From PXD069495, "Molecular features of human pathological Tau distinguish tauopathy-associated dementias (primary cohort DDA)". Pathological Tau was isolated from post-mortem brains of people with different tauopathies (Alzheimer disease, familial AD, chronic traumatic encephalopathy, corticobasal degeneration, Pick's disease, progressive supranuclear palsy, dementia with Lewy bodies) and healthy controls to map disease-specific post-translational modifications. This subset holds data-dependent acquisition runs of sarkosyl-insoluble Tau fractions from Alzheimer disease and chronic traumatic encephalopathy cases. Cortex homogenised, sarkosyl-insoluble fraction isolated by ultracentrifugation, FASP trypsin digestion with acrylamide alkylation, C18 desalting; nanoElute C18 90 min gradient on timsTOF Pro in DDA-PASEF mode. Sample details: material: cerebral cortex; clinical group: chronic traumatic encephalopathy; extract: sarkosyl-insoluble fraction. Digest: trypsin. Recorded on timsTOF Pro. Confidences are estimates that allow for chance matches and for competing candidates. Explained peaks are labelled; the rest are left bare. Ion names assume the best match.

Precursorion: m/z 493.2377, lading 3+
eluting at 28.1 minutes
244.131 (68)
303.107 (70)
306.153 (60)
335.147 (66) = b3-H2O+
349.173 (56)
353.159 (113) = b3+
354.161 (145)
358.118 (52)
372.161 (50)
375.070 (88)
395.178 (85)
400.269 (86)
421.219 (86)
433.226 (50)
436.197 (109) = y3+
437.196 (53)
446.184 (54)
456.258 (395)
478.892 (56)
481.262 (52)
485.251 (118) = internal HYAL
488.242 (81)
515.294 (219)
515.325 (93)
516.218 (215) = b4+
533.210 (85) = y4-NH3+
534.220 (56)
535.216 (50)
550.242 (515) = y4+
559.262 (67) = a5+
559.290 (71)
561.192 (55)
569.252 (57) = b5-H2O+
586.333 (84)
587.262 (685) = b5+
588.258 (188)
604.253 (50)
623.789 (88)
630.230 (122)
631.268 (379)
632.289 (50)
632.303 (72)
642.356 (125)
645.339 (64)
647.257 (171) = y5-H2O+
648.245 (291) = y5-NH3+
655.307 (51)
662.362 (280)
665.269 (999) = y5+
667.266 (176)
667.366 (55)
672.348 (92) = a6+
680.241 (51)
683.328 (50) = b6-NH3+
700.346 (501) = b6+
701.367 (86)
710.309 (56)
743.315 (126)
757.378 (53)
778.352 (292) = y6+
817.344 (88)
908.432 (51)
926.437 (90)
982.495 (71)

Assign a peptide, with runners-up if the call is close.
SQHYALLDNSC[Propionamide]R (confident, 99%)

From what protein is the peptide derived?
Vacuolar protein sorting-associated protein 52 homolog (VPS52, Q8N1B4), residues 384 to 395.

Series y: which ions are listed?
y3, y4, y5 and y6.

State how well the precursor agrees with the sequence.
The theoretical m/z is 493.2333, which gives an error of +9.0 ppm.

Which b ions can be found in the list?
b3, b4, b5 and b6.